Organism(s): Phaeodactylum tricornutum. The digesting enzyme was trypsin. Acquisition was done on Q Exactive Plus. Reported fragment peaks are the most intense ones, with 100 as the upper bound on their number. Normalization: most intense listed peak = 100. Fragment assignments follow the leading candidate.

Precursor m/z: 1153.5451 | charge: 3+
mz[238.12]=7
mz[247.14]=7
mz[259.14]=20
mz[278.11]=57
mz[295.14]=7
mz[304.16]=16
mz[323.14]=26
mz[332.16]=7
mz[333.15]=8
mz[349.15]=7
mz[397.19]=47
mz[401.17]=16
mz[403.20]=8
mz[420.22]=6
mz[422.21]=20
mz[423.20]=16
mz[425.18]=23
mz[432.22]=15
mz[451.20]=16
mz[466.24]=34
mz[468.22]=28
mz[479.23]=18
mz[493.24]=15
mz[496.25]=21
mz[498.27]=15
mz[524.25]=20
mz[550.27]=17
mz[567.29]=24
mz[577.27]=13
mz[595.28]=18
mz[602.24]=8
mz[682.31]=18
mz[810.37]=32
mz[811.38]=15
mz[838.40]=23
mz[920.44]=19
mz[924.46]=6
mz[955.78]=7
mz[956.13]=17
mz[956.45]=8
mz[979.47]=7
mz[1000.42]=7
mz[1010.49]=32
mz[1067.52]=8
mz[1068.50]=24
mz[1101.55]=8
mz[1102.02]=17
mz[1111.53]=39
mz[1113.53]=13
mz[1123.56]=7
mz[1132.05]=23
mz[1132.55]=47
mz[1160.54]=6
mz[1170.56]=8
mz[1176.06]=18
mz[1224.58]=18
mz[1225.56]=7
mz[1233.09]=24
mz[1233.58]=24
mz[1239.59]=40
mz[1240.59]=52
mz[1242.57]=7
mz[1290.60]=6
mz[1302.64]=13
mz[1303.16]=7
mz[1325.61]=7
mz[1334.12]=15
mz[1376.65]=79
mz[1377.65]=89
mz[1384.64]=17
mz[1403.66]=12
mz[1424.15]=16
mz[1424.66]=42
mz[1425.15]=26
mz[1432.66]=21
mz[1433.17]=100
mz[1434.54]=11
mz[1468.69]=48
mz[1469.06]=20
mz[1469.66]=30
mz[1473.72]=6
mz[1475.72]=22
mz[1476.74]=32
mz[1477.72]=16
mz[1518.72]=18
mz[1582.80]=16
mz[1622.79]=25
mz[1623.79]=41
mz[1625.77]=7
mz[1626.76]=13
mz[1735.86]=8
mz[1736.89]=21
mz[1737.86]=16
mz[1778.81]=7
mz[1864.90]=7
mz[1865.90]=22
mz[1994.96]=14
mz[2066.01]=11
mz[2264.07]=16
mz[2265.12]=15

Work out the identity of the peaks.
* 278.11 = b3
* 304.16 = internal GFV
* 397.19 = a4
* 401.17 = internal PTSD
* 425.18 = b4
* 466.24 = y4
* 496.25 = a5
* 524.25 = b5
* 567.29 = a6
* 577.27 = b6-H2O
* 595.28 = b6
* 602.24 = internal PTSDNS
* 682.31 = y6
* 810.37 = y7
* 924.46 = y16-NH3²⁺
* 1010.49 = y9
* 1111.53 = y10
* 1132.05 = y20²⁺
* 1132.55 = y20²⁺ 13C
* 1239.59 = y11
* 1240.59 = y11 13C
* 1376.65 = y12
* 1377.65 = y12 13C
* 1424.15 = b27-NH3²⁺
* 1424.66 = b27-NH3²⁺ 13C
* 1432.66 = b27²⁺
* 1475.72 = y13
* 1622.79 = y14
* 1623.79 = y14 13C
* 1735.86 = y15
* 1864.90 = y16

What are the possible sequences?
GYGFVAPTSDNSPTAEEIFVHQTSIQSEGAYR
Match probability: 99%

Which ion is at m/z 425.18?
You are looking at b4 at m/z 425.18, which corresponds to the first 4 residues (GYGF), charge 1+.